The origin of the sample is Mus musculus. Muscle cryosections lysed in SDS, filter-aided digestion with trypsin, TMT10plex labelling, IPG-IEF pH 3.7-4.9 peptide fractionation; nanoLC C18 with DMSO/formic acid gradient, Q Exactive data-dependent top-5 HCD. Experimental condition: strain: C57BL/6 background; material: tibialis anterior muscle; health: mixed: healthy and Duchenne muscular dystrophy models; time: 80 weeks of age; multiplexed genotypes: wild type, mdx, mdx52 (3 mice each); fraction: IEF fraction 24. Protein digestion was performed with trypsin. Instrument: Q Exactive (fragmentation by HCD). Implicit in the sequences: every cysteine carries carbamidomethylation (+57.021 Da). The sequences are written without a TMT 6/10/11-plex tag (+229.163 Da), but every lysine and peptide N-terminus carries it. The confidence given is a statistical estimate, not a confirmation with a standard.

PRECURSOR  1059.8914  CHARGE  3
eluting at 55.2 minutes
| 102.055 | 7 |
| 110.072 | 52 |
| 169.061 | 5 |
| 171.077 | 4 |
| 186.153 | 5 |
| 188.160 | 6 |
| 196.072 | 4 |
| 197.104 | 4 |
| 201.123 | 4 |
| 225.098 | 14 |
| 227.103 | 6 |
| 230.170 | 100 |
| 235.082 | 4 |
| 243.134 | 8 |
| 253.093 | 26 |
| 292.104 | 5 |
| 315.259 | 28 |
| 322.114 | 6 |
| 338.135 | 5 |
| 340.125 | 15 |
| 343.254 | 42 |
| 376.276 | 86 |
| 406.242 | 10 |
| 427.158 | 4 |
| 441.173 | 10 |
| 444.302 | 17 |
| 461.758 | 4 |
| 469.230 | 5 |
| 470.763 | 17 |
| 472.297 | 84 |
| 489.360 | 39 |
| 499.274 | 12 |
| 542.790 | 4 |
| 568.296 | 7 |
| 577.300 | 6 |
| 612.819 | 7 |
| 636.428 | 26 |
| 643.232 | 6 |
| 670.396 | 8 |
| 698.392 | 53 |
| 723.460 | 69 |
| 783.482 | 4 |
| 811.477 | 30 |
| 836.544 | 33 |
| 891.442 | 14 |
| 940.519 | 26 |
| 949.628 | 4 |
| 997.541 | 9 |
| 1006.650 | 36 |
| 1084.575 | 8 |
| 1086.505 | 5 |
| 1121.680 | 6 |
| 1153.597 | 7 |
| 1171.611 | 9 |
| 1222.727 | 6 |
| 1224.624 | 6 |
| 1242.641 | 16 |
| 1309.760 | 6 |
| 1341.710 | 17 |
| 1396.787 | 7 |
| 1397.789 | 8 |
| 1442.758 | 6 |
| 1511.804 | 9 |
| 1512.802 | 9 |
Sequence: IEPELEGSSAVTSHDSSTN(+0.98)GLISFIK
How sure: 0.99
PTMs: deamidation on N19; Calculated mass: 3176.6494 Da; Precursor mass error: +0.9 ppm; Backbone bonds with an ion: 23 of 25; From protein: Glucose-6-phosphate isomerase (Gpi, P06745); Residues: 525-550; Order not shown by the fragments: P3-E4, S13-H14
Assignments: {"230.170": "tag ion", "376.276": "y1", "472.297": "b2", "723.460": "y4", "698.392": "b4", "110.072": "immonium H", "343.254": "b1", "489.360": "y2", "1006.650": "y7", "836.544": "y5", "811.477": "b5", "315.259": "a1", "253.093": "int(HD)", "636.428": "y3", "940.519": "b6", "444.302": "a2", "1341.710": "b11", "1242.641": "b10", "340.125": "int(SHD)", "891.442": "b15++", "225.098": "int(SH)", "441.173": "int(TSHD)", "997.541": "b7", "1512.802": "y12 isotope", "1171.611": "b9", "1511.804": "y12", "243.134": "int(EL)", "670.396": "a4", "1084.575": "b8", "1397.789": "y11 isotope", "1396.787": "y11", "102.055": "immonium E", "1153.597": "b9-H2O", "227.103": "int(EP)", "322.114": "int(SHD-H2O)", "1222.727": "y9", "1224.624": "b10-H2O", "1309.760": "y10", "1121.680": "y8", "1442.758": "b12", "1086.505": "b19++", "469.230": "int(EPEL)", "949.628": "y6", "201.123": "int(VT)", "783.482": "a5", "197.104": "int(SH-CO)", "427.158": "int(SHDS)"}